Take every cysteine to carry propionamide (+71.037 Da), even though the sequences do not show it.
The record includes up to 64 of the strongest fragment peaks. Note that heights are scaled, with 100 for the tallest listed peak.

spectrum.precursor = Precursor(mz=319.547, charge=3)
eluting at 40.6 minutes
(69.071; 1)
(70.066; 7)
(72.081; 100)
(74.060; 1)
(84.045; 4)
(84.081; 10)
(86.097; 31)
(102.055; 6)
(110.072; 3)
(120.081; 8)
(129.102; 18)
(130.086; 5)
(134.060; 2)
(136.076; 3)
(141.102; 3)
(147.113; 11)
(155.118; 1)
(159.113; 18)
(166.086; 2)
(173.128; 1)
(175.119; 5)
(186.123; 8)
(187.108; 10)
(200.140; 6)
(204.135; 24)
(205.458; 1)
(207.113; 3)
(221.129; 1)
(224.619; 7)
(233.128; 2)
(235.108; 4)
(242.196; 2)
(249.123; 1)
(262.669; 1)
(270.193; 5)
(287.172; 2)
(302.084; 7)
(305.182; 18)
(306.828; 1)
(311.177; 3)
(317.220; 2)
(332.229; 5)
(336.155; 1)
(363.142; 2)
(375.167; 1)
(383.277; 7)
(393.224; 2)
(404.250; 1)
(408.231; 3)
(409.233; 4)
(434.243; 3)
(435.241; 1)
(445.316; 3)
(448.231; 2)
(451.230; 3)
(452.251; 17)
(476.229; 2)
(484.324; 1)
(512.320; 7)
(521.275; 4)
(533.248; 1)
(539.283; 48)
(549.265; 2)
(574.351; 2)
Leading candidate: RILEIGKK (likely); else RILEIKGK (unlikely)
Identified fragments for the first candidate: L/I immonium = 86.097; y1-H2O = 129.102; y1 = 147.113; K-NH3 immonium = 84.081; b4 = 512.320; b3 = 383.277; E immonium = 102.055; y1-NH3 = 130.086; b2 = 270.193; y3 = 332.229; E-H2O immonium = 84.045; y4 = 445.316; y5 = 574.351; a2 = 242.196; a4 = 484.324; y1++ = 74.060

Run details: Organism(s): Homo sapiens. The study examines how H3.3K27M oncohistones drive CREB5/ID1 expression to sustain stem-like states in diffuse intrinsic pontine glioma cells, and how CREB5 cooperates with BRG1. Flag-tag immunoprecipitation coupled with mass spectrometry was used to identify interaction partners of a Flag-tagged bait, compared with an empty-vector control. Sample details: material: anti-Flag immunoprecipitate from whole-cell lysate; extract: Flag affinity pull-down, SDS-PAGE gel bands. Peptides were generated by digestion with trypsin. These are HCD spectra acquired on Q Exactive HF.